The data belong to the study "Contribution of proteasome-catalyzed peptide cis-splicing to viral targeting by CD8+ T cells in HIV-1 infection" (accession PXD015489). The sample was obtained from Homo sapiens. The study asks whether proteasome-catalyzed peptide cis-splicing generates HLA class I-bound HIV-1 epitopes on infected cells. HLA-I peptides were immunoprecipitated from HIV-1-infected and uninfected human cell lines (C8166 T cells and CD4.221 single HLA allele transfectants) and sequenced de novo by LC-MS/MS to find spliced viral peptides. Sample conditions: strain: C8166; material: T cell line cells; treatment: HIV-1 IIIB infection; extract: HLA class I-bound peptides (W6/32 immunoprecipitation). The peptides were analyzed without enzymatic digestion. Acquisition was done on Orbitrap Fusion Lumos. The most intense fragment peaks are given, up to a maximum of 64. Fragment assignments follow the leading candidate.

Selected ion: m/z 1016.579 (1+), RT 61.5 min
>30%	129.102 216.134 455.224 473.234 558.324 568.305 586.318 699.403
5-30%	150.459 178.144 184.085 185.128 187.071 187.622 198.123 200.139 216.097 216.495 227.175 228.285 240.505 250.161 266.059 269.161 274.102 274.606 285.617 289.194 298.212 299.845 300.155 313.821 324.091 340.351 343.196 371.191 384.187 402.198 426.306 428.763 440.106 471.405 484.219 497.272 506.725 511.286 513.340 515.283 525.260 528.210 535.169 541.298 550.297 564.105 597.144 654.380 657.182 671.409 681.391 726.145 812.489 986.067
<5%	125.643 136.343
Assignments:
b2 187.071
b3 274.102
b4 402.198
b5 473.234
b6 586.318
b7 699.403
b8 812.489
b4-H2O 384.187
b5-H2O 455.224
b6-H2O 568.305
b7-H2O 681.391
a6 558.324
a7 671.409
AI internal 185.128
SK-H2O internal 198.123
KA internal 200.139
SK internal 216.134
IL internal 227.175
AIL internal 298.212
KAIL internal 426.306
First choice: GESKAILLW (probable, 90%) / SAKDALLLW (outside chance, 5%)
More than one sequence is compatible with the scan.
Formula: C48H77N11O13
Calculated monoisotopic mass: 1015.5702 Da
Matched intensity: 60%
Bond coverage: 7 of 8
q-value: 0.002
Protein's organism: Homo sapiens
Order not shown by the fragments: G1-E2